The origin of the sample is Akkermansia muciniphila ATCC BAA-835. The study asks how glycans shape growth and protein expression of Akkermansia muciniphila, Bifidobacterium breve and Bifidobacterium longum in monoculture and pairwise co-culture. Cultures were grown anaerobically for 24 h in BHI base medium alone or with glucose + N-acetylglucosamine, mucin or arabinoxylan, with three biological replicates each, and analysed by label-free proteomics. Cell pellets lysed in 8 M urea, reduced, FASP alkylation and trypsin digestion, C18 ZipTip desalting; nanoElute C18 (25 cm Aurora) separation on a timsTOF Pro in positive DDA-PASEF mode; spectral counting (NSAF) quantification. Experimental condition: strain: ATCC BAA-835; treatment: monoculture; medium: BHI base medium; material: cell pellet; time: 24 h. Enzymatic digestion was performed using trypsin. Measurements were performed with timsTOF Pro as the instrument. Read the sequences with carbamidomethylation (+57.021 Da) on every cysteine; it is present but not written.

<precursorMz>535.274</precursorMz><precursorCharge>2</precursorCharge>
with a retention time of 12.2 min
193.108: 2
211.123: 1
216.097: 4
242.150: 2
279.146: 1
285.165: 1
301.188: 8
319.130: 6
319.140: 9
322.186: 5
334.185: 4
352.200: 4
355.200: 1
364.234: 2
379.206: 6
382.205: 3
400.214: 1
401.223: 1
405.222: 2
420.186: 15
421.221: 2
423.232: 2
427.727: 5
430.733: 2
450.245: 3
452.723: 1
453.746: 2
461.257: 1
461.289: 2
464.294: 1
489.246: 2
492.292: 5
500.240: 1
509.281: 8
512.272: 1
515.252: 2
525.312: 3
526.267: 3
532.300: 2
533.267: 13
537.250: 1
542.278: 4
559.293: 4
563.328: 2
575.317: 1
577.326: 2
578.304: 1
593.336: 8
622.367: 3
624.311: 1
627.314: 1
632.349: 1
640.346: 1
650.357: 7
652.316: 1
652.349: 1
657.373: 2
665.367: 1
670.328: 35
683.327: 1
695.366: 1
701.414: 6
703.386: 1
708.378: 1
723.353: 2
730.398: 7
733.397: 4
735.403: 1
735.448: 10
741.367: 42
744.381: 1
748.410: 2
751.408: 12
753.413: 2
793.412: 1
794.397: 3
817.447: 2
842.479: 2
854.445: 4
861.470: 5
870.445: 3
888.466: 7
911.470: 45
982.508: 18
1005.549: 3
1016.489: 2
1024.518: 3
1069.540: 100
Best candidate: SAGLAHLTHY (confidence 0.99)
PTMs: none; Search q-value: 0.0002; Protein's organism: Akkermansia muciniphila
Interpreted peaks:
prec: 1069.540
y8: 911.470
y6: 741.367
y5: 670.328
y9: 982.508
y3: 420.186
y4: 533.267
b8: 751.408
y2: 319.140
b9: 888.466
b7: 650.357
GLAH internal: 379.206
LAH internal: 322.186
y7++: 427.727
y7: 854.445
b3: 216.097
b8-H2O: 733.397
b5-H2O: 382.205
prec-H2O++: 526.267
b9-H2O: 870.445
a7: 622.367
AHLT internal: 423.232
y6-H2O: 723.353
AGL internal: 242.150
y4-H2O: 515.252
y5-H2O: 652.316
b7-H2O: 632.349
b5: 400.214